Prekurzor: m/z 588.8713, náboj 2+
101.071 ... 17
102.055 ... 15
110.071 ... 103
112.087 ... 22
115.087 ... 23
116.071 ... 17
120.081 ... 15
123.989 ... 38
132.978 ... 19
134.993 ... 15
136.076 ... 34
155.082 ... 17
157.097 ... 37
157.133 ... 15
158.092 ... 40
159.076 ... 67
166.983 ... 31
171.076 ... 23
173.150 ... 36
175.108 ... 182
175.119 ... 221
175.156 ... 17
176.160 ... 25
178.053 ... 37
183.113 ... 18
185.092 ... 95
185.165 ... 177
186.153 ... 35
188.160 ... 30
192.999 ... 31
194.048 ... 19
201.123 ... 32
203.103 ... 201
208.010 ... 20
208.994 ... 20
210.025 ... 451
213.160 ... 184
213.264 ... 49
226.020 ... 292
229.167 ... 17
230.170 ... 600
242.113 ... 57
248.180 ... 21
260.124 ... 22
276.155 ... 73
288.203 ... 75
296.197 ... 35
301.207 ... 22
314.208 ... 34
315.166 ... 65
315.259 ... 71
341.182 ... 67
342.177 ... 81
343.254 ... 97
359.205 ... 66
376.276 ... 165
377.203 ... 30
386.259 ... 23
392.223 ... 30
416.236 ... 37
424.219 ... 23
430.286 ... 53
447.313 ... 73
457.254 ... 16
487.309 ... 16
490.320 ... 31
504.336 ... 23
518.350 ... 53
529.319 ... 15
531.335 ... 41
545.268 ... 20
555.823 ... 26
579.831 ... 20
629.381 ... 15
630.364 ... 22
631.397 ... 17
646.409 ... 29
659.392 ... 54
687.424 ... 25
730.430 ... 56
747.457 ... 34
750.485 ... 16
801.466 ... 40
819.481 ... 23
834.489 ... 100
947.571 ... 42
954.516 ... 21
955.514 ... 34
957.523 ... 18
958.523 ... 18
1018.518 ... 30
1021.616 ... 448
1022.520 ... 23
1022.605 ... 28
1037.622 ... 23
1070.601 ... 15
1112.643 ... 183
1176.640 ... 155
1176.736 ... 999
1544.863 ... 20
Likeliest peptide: [TMT6plex]-LSTQAAK[TMT6plex], 90%
Bonds covered: 6 of 6
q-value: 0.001
Protein: LysM and putative peptidoglycan-binding domain-containing protein 2 (LYSMD2, Q8IV50)
Organism: Homo sapiens
Observed mass: 1175.728 Da
Stretches of unproven order: none
Labelled peaks: y(1) at 376.276, y(2) at 447.313, y(3) at 518.350, y(4) at 646.409, y(5) at 747.457, y(6) at 834.489, b(1) at 343.254, b(2) at 430.286, b(3) at 531.335, b(4) at 659.392, b(5) at 730.430, b(6) at 801.466, y(4)-NH3 at 629.381, a(1) at 315.259, a(4) at 631.397, p at 1176.736, Q immonium at 101.071, whole tag at 230.170

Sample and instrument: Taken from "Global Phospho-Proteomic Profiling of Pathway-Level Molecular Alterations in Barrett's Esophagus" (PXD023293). The material is from Homo sapiens. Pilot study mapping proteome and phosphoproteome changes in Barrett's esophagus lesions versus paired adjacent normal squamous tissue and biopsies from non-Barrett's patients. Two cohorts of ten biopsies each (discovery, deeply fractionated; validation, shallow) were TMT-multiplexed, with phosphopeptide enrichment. The enzyme used for digestion was trypsin. Which instrument? Q Exactive HF-X. The peak lists were processed by MaxQuant, which moves fragments of known charge to their 1+ m/z.